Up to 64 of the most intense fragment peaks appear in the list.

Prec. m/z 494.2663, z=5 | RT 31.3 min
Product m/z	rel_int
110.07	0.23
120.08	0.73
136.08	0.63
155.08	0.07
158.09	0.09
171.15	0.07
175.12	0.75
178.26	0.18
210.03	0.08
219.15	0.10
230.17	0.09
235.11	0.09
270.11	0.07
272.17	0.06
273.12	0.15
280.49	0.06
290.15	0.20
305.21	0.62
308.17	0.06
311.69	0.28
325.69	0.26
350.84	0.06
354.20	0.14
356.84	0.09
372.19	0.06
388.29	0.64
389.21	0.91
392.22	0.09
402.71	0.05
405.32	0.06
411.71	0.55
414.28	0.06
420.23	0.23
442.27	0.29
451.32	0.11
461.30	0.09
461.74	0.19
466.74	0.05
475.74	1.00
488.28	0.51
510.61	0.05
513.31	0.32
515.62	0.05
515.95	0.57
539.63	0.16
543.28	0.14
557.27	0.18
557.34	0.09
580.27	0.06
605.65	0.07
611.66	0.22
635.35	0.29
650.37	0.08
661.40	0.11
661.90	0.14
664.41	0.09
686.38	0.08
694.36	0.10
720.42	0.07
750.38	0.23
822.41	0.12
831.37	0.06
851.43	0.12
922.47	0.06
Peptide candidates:
  (tmtpro)-HAHGDQYK(tmtpro)ATDFVVDR [99%]
Monoisotopic mass: 2466.2901 Da
Matched intensity: 72%
Protein: Isocitrate dehydrogenase [NADP], mitochondrial (Idh2, P54071)
Observed mass: 2466.295 Da
Order taken from the database: none
Marked peaks: imm. H (110.07) | imm. F (120.08) | imm. Y (136.08) | y1-NH3 (158.09) | y1 (175.12) | y2-NH3 (273.12) | y2 (290.15) | tag ion (305.21) | b3++ (325.69) | b4++ (354.20) | y3-NH3 (372.19) | y3 (389.21) | b5-H2O++ (402.71) | b5++ (411.71) | a1 (414.28) | b1 (442.27) | b6-H2O++ (466.74) | b6++ (475.74) | y4 (488.28) | b2 (513.31) | b8+++ (515.95) | b9+++ (539.63) | b7++ (557.27) | b11+++ (611.66) | y5 (635.35) | b3 (650.37) | K(tmtpro)ATD internal (720.42) | y6 (750.38) | b5 (822.41) | y7 (851.43) | y8 (922.47)

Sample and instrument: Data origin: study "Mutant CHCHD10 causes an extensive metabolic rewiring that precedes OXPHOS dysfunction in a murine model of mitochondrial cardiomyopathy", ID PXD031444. Organism: Mus musculus. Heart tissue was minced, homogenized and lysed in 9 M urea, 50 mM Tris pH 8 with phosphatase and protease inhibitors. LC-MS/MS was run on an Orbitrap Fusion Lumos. Sample conditions: material: heart. Protein digestion was performed with trypsin. How were the spectra acquired? On Orbitrap Fusion Lumos, using HCD.